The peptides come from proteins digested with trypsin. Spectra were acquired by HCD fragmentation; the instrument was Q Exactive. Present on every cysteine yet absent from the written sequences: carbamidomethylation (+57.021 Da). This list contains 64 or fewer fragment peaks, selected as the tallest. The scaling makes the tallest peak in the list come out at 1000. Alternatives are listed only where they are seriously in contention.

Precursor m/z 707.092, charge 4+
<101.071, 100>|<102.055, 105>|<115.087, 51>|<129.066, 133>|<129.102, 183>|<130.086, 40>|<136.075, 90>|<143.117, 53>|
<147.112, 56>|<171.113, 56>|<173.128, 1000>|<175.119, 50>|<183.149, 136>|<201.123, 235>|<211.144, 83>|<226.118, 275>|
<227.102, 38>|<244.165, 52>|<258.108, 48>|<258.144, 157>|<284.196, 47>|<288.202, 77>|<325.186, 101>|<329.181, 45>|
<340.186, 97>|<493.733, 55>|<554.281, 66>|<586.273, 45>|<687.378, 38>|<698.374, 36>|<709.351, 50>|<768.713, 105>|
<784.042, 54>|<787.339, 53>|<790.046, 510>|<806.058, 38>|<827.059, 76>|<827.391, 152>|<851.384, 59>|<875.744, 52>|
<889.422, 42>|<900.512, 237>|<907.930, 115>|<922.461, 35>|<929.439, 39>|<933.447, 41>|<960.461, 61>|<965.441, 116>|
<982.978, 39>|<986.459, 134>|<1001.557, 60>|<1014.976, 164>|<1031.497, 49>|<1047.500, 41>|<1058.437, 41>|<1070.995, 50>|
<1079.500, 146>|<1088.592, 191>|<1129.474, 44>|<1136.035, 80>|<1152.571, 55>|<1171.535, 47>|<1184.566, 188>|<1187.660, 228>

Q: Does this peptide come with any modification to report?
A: Yes, the peptide carries oxidation on M25.

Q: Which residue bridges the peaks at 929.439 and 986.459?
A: The two peaks differ by 57.020; this matches glycine (G), residue mass 57.021.

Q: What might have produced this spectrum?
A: SLGAEPLEVDLKESGEGQGGYAKEM[+15.9949]SK
Assignment confidence: confident

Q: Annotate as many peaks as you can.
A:
147.112: y1+
709.351: y6+
929.439: y8+
986.459: y9+
493.733: y9++
1171.535: y11+
586.273: y11++
787.339: y15++
851.384: y16++
907.930: y17++
965.441: y18++
1014.976: y19++
1079.500: y20++
1136.035: y21++
1184.566: y22++
790.046: y22+++
875.744: y25+++
201.123: b2+
258.144: b3+
329.181: b4+
129.102: y1-H2O+
130.086: y1-NH3+
922.461: y9-CH4SO+
933.447: y18-CH4SO++
982.978: y19-CH4SO++
1047.500: y20-CH4SO++
1070.995: y20-NH3++
1152.571: y22-CH4SO++
173.128: a2+
129.066: internal-GA
143.117: internal-LG-CO
171.113: internal-LG
183.149: internal-PL-CO
211.144: internal-PL
227.102: internal-EP
258.108: internal-GAE
340.186: internal-EPL
554.281: internal-PLEVD
101.071: imm Q
102.055: imm E
136.075: imm Y

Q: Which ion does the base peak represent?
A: m/z 173.128 corresponds to a2+, i.e. the first 2 residues (SL), charge 1+, minus CO.

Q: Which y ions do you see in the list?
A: y1, y6, y8, y9, y11, y15, y16, y17, y18, y19, y20, y21, y22 and y25.

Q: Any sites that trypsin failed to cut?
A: Cleavage did not occur after K12 and K23; the total is 2.

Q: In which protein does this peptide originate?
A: NAD(P) transhydrogenase, mitochondrial (NNT, Q13423), residues 268 to 294.